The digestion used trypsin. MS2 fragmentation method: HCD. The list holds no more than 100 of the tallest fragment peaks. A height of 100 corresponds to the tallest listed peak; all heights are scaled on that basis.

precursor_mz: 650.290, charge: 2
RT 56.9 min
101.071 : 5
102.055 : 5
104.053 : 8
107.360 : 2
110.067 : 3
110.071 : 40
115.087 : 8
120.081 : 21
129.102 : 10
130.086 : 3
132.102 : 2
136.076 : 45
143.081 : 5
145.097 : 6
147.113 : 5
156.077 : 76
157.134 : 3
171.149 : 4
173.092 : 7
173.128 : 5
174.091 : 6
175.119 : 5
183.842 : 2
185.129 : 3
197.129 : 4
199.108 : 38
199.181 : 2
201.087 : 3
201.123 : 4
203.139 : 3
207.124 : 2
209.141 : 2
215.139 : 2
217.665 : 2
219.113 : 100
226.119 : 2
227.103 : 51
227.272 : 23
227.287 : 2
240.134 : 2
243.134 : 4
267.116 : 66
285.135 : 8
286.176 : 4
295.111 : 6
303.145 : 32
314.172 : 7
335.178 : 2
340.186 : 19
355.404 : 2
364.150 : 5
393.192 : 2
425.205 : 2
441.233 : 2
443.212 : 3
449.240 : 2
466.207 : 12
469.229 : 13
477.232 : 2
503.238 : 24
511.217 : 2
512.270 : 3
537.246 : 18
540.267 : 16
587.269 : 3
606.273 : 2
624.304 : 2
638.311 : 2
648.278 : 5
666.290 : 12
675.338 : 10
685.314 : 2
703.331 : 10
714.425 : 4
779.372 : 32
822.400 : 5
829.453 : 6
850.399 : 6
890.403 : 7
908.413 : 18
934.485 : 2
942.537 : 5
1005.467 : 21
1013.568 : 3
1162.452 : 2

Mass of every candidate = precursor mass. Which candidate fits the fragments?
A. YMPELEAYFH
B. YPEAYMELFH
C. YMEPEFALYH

A; YMPELEAYFH.

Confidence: 0.99
Annotation: y1 156.077; y2 303.145; y3 466.207; y4 537.246; y5 666.290; y6 779.372; y7 908.413; y8 1005.467; y8++ 503.238; b2 295.111; y2-H2O 285.135; y5-H2O 648.278; y7-H2O 890.403; a2 267.116; int(EA-CO) 173.092; int(PE-CO) 199.108; int(EA) 201.087; int(EL-CO) 215.139; int(PE) 227.103; int(EL) 243.134; int(LEA) 314.172; int(PEL) 340.186; int(EAY) 364.150; int(ELEA) 443.212; int(PELE) 469.229; int(LEAY) 477.232; int(EAYF) 511.217; int(PELEA) 540.267; int(PELEAY) 703.331; imm E 102.055; imm M 104.053; imm H 110.071; imm F 120.081; imm Y 136.076